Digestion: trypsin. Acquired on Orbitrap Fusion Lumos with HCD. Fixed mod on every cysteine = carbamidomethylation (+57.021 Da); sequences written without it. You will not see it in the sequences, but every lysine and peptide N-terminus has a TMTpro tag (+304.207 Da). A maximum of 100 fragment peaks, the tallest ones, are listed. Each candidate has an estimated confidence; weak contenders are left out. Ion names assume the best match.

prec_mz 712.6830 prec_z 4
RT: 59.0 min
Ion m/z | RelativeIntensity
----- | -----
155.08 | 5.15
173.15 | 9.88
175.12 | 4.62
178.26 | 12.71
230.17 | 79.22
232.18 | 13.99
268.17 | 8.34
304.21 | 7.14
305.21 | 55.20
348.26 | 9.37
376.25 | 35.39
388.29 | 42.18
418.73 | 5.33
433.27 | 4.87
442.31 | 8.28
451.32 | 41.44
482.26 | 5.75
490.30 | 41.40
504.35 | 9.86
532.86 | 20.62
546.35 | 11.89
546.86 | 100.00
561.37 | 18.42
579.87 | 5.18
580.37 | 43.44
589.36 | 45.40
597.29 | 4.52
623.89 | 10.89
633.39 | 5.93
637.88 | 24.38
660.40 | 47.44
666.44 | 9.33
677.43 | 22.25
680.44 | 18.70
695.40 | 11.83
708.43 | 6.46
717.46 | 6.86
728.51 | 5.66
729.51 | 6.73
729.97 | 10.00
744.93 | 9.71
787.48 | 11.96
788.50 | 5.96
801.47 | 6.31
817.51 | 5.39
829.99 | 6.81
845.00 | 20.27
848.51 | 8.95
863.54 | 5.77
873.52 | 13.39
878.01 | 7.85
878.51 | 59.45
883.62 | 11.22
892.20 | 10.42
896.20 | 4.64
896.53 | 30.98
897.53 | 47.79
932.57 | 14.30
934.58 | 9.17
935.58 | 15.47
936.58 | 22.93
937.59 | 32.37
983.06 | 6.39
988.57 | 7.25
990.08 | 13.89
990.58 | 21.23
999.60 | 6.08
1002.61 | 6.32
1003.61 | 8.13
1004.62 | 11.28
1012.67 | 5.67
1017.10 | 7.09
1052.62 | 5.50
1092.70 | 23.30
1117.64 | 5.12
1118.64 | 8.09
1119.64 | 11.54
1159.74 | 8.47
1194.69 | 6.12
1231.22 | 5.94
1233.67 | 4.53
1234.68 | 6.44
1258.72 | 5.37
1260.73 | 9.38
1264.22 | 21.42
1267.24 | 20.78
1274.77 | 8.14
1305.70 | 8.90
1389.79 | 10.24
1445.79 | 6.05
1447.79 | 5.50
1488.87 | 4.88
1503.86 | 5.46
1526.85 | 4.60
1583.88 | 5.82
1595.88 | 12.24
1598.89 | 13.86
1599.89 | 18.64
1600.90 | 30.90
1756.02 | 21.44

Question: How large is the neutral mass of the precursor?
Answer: 2846.703 Da; that is (m/z − 1.00728) times 4.

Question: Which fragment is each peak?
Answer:
546.86  b5 2+
878.51  y10 2+
305.21  intact tag
660.40  b4
589.36  b3
580.37  y4 2+
451.32  y1
490.30  b2
376.25  b1
637.88  y5 2+
1092.70  b5
1756.02  y10
845.00  b11 2+
680.44  b8 2+
561.37  a3
787.48  b10 2+
695.40  y6 2+
883.62  y2
623.89  b7 2+
1389.79  y6
729.97  b9 2+
504.35  internal AK
744.93  y7 2+
348.26  a1
1159.74  y4
268.17  internal PGL
442.31  y2 2+
1274.77  y5
717.46  internal NVAK
829.99  y9 2+
708.43  precursor-NH3 4+
801.47  y8 2+
482.26  internal PGLVD
1012.67  y3
155.08  internal PG
1488.87  y7
597.29  internal PGLVDD

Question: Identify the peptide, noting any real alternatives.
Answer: {"ANVAKPGLVDDFEKK": "high"}

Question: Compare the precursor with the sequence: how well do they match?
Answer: Compared with the calculated m/z (712.6826), the error amounts to +0.6 ppm.

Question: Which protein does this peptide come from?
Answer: ATP synthase peripheral stalk subunit d, mitochondrial (Atp5pd, Q9DCX2), residues 59 to 73.

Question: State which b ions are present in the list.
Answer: b1, b2, b3, b4, b5, b7, b8, b9, b10 and b11.